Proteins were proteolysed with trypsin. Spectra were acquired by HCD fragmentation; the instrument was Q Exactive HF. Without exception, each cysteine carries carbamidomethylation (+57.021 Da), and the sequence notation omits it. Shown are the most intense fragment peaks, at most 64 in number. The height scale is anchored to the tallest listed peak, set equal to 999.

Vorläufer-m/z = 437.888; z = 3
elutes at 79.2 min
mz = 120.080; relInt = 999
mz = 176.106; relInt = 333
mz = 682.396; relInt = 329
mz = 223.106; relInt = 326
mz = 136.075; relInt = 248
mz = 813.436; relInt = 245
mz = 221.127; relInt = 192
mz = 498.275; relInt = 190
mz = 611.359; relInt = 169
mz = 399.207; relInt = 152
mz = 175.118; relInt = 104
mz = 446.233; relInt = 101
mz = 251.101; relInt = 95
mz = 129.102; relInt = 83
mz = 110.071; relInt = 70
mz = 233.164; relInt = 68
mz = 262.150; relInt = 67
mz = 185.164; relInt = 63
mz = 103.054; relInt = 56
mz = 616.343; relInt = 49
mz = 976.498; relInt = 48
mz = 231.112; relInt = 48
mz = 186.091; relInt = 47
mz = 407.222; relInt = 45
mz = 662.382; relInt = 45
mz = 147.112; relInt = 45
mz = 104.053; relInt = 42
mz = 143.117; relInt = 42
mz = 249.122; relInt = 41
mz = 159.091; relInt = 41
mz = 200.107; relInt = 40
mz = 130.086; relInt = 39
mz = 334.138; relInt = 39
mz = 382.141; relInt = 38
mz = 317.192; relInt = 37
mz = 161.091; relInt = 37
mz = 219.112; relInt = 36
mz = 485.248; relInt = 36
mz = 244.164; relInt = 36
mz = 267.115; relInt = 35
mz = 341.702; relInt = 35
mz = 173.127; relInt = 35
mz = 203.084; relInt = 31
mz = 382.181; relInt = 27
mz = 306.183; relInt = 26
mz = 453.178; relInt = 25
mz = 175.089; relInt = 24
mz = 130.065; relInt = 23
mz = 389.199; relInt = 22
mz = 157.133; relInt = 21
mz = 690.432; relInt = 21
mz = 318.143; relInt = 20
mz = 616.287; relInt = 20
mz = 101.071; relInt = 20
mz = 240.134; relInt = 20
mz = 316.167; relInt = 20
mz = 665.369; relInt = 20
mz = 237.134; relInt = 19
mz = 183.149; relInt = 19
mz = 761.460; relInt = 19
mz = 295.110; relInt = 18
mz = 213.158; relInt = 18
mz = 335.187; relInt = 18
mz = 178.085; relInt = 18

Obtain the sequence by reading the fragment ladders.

Taking the precursor at m/z 437.888 with its charge of 3+, we get a neutral mass of 1310.642 Da.

y series (read from the C-terminus; start 19.018, water plus a proton):
y1 175.118: +156.100 = R
y2 262.150: +87.032 = S
y3 399.207: +137.057 = H
y4 498.275: +99.068 = V
y5 611.359: +113.084 = L/I
y6 682.396: +71.037 = A
y7 813.436: +131.040 = M
y8 976.498: +163.062 = Y
Intact peptide (MH+) less the final y ion: 335.15 = a stretch of undetermined residues

From these steps alone: [gap 335.15]YMALVHSR. L is written for L/I.

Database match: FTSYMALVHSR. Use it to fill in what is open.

FTS accounts for the 335.15 gap (calc. 335.148).
Its calculated mass is 1310.644 Da, and the precursor gives 1310.642.

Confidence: 0.99
Ion assignments: 104.053: imm. M, 110.071: imm. H, 120.080: imm. F, 136.075: imm. Y, 175.089: int. MA-28, 175.118: y1, 185.164: int. LV-28, 200.107: y3^2, 203.084: int. MA, 213.158: int. LV, 221.127: a2, 223.106: int. SY-28, 231.112: b2-18, 237.134: int. VH, 249.122: b2, 251.101: int. SY, 262.150: y2, 267.115: int. YM-28, 295.110: int. YM, 306.183: y5^2, 316.167: int. MAL, 318.143: b3-18, 341.702: y6^2, 382.141: int. SYM, 382.181: y3-17, 399.207: y3, 407.222: y7^2, 453.178: int. SYMA, 498.275: y4, 611.359: y5, 665.369: y6-17, 682.396: y6, 813.436: y7, 976.498: y8